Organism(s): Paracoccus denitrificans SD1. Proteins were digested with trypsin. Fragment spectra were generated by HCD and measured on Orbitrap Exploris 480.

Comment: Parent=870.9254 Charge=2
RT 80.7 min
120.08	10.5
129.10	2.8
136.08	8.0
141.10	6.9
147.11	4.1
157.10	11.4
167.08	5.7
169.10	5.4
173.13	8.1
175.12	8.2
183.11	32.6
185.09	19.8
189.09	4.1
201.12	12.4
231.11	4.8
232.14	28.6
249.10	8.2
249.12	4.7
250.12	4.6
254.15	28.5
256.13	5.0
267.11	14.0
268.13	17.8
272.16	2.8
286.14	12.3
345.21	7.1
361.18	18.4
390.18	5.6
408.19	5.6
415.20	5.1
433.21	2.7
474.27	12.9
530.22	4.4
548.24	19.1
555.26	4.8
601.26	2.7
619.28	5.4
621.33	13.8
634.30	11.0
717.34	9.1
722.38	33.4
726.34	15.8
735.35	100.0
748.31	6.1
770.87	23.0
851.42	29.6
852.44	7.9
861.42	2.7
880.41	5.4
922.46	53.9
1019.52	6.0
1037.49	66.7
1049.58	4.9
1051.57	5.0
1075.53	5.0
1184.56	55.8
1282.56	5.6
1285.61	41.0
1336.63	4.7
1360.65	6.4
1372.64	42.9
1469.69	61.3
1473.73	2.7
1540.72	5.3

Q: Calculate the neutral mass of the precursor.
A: (m/z − 1.00728) × 2 = 1739.836 Da.

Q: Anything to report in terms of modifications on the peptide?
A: No modification to report.

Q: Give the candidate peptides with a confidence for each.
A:
1. LSAPSTFDAETFLEGR | near certain, 99%

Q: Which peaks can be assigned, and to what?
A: 175.12 is y1, 232.14 is y2, 361.18 is y3, 474.27 is y4, 621.33 is y5, 722.38 is y6, 851.42 is y7, 922.46 is y8, 1037.49 is y9, 1184.56 is y10, 1285.61 is y11, 1372.64 is y12, 1469.69 is y13, 735.35 is y13²⁺, 1540.72 is y14, 770.87 is y14²⁺, 201.12 is b2, 272.16 is b3, 634.30 is y11-H2O²⁺, 726.34 is y13-H2O²⁺, 183.11 is b2-H2O, 254.15 is b3-H2O, 173.13 is a2, 141.10 is int AP-CO, 157.10 is int PS-CO, 167.08 is int PS-H2O, 169.10 is int AP, 185.09 is int PS, 189.09 is int ST, 231.11 is int TF-H2O, 249.12 is int TF, 256.13 is int SAP, 268.13 is int PST-H2O, 286.14 is int PST, 548.24 is int PSTFD, 619.28 is int PSTFDA, 120.08 is immonium F

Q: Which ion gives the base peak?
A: The ion observed at m/z 735.35 is y13²⁺. It represents the last 13 residues (PSTFDAETFLEGR), charge 2+.

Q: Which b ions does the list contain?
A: b2 and b3.